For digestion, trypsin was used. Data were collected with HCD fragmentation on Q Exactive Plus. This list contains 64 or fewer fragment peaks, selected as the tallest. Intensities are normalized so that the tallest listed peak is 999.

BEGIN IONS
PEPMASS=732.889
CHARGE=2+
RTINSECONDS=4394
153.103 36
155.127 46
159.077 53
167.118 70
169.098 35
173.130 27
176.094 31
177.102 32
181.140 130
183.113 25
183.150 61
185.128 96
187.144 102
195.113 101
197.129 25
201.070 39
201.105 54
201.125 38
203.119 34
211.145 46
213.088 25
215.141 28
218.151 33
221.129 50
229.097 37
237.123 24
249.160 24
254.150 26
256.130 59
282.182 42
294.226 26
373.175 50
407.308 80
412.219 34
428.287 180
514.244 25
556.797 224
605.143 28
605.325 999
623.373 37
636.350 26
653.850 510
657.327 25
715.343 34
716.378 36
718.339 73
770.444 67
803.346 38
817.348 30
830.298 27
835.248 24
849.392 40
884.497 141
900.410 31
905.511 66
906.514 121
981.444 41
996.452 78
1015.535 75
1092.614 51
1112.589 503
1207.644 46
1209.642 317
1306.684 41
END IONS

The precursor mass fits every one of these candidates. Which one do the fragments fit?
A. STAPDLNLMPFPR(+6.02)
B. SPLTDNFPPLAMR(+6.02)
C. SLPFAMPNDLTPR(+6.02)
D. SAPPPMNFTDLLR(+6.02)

D - SAPPPMNFTDLLR(+6.02).

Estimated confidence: confident
Fragment matches:
181.140,y1
294.226,y2
407.308,y3
770.444,y6
884.497,y7
1015.535,y8
1112.589,y9
556.797,y9²⁺
1209.642,y10
605.325,y10²⁺
1306.684,y11
653.850,y11²⁺
159.077,b2
256.130,b3
167.118,internal-PP-CO
169.098,internal-AP
195.113,internal-PP